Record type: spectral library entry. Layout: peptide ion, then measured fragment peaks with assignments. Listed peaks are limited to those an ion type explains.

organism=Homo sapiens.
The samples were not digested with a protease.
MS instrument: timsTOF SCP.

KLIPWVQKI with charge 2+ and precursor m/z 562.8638
337.260	14	b3-H2O
355.272	55	b3
511.269	16	PWVQ internal
639.367	43	PWVQK internal
737.469	20	b6
753.436	11	y6-NH3
770.457	169	y6
865.533	27	b7
883.545	44	y7
996.627	14	y8
1124.719	999	precursor
Chance of being right: 0.98

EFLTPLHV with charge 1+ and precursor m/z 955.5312
255.147	70	y2
277.122	41	b2
348.204	216	PLH internal
368.232	31	y3
390.205	36	b3
465.284	999	y4
473.242	115	b4-H2O
491.248	44	b4
566.327	155	y5
570.295	184	b5-H2O
683.382	37	b6-H2O
701.391	36	b6
820.435	159	b7-H2O
826.487	138	y7
838.450	180	b7
937.524	253	precursor-H2O
Chance of being right: 0.99

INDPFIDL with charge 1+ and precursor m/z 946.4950
228.136	42	b2
327.133	45	NDP internal
343.164	223	b3
358.215	264	PFI internal
360.159	252	DPF internal
376.185	35	FID internal
422.198	39	b4-H2O
423.186	121	b4-NH3
440.216	280	b4
441.213	70	b4 13C
473.239	646	DPFI internal
559.289	335	a5
569.271	89	b5-H2O
570.257	338	b5-NH3
586.327	90	y5-H2O
587.285	999	b5
604.336	960	y5
672.371	106	a6
683.340	133	b6-NH3
700.366	818	b6
719.357	213	y6
798.360	108	b7-NH3
815.399	236	b7
928.466	131	precursor-H2O
Chance of being right: 0.98

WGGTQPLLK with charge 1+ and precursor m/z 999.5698
470.337	999	y4
512.225	162	b5-H2O
530.240	261	b5
581.360	48	y5-NH3
598.393	43	y5
609.274	61	b6-H2O
627.292	57	b6
699.432	41	y6
740.382	152	b7
796.455	92	y8-NH3
813.474	70	y8
853.454	65	b8
981.555	158	precursor-H2O
982.540	328	precursor-NH3
Chance of being right: 0.99

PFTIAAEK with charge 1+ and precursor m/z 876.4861
245.133	35	b2
276.160	35	y2
318.182	46	a3
346.181	470	b3
357.218	40	TIAA internal
385.206	110	IAAE internal
400.208	96	y4-H2O
418.231	999	y4
431.267	774	a4
441.249	353	b4-H2O
459.261	626	b4
502.306	423	a5
512.291	509	b5-H2O
530.299	779	b5
531.312	374	y5
573.343	179	a6
583.326	639	b6-H2O
601.336	529	b6
614.332	81	y6-H2O
632.369	341	y6
702.390	94	a7
712.359	177	b7-H2O
730.377	399	b7
779.440	181	y7
858.481	367	precursor-H2O
Chance of being right: 0.99